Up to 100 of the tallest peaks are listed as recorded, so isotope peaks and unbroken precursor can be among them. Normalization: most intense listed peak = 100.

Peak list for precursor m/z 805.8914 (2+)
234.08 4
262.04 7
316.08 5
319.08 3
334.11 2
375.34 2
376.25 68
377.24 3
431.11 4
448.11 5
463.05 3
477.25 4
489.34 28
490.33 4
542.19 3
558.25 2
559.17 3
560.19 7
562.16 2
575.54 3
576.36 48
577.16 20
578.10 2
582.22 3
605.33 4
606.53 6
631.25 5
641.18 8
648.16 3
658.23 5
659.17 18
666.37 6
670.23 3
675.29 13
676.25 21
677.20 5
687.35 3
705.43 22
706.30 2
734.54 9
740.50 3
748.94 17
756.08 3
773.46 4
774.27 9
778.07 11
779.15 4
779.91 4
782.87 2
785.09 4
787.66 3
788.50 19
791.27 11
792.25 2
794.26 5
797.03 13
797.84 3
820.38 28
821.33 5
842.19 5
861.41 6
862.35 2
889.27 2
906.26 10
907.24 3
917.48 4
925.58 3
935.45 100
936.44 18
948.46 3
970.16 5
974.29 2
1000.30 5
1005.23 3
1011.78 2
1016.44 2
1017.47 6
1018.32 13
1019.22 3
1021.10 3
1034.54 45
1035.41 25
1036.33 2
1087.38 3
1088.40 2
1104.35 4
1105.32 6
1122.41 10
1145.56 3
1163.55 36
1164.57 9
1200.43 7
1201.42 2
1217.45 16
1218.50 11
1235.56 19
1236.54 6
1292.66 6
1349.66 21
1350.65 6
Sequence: NFGEEVDDESLK(+229.16)
How sure: 99%
Next best: none close
Protein match: Polyadenylate-binding protein 4 (PABPC4, Q13310) | Position in protein: 197-208 | Organism: Homo sapiens | Measured neutral mass: 1609.768 Da
Fragment ions:
935.45	y(6)
376.25	y(1)
576.36	y(3)
1034.54	y(7)
1163.55	y(8)
489.34	y(2)
820.38	y(5)
1035.41	b(9)
705.43	y(4)
676.25	b(6)
1349.66	y(10)
577.16	b(5)
1235.56	b(11)
936.44	y(6)+i
659.17	b(6)-NH3
748.94	y(11)^2
1217.45	b(11)-H2O
675.29	y(10)^2
797.03	parent-H2O^2
1018.32	b(9)-NH3
791.27	b(7)
1122.41	b(10)
906.26	b(8)
1164.57	y(8)+i
774.27	b(7)-NH3
262.04	b(2)
560.19	b(5)-NH3
1105.32	b(10)-NH3
1236.54	b(11)+i
1292.66	y(9)
1350.65	y(10)+i
448.11	b(4)
677.20	b(6)+i
821.33	y(5)+i
658.23	b(6)-H2O
490.33	y(2)+i
234.08	a(2)
917.48	y(6)-H2O
1104.35	b(10)-H2O
431.11	b(4)-NH3
377.24	y(1)+i
319.08	b(3)
1145.56	y(8)-H2O
559.17	b(5)-H2O
1019.22	b(9)-NH3+i
907.24	b(8)+i
1016.44	y(7)-H2O
706.30	y(4)+i
889.27	b(8)-NH3
792.25	b(7)+i
1036.33	b(9)+i
578.10	b(5)+i

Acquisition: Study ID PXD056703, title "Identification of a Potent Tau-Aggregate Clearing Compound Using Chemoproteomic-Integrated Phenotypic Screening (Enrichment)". The biological source of the sample is Homo sapiens. Recorded for this sample: strain: SH-SY5Y; material: cell lysate; extract: streptavidin enrichment of probe-labelled proteins. Digested with trypsin. Peptides were fragmented with CID and the spectra were recorded on Orbitrap Fusion Lumos. Low-resolution MS/MS; allow 0.5 m/z on fragment masses.